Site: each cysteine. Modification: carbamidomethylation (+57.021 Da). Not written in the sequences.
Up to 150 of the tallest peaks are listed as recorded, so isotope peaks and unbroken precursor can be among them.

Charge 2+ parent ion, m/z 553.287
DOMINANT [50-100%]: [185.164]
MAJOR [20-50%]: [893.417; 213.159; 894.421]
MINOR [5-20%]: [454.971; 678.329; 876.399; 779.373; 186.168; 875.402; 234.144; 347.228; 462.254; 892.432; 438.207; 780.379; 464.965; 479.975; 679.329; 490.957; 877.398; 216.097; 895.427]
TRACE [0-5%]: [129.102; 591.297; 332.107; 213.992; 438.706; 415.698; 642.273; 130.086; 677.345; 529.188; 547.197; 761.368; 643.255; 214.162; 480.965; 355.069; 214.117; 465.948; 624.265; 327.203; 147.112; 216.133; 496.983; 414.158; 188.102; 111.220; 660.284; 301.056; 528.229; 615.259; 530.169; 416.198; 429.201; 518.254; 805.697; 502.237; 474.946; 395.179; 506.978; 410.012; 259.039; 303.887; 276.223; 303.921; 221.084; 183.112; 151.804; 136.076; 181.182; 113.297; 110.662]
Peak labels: 147.112 y1 +K; 234.144 y2 +S; 347.228 y3 +L; 462.254 y4 +N(+0.98); 591.297 y5 +E; 678.329 y6 +S; 779.373 y7 +T; 893.417 y8 +N; 213.159 b2 +LV; 327.203 b3 +N; 129.102 y1-H2O; 130.086 y1-NH3; 216.133 y2-H2O; 761.368 y7-H2O; 875.402 y8-H2O; 876.399 y8-NH3; 438.207 y8-H2O^2+; 185.164 a2; 188.102 int(NT-CO); 214.117 int(VN); 216.097 int(NT); 332.107 int(SEN(+0.98)); 186.168 a2 isotope; 214.162 b2 isotope; 438.706 y8-H2O^2+ isotope; 679.329 y6 isotope; 780.379 y7 isotope; 877.398 y8-NH3 isotope; 894.421 y8 isotope; 895.427 y8 2nd isotope
Candidate peptides:
#1 LVNTSEN(+0.98)LSK (firm, 99%)
Mods: deamidation on N7
Molecular formula: C46H80N12O19
Matched intensity: 78%
Cleavages seen: 8 of 9
Organism: Homo sapiens
Precursor neutral mass: 1104.559 Da
Stretches of unproven order: L1-V2

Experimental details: The biological material was derived from Homo sapiens. Proteins were proteolysed with trypsin. Fragmentation by HCD.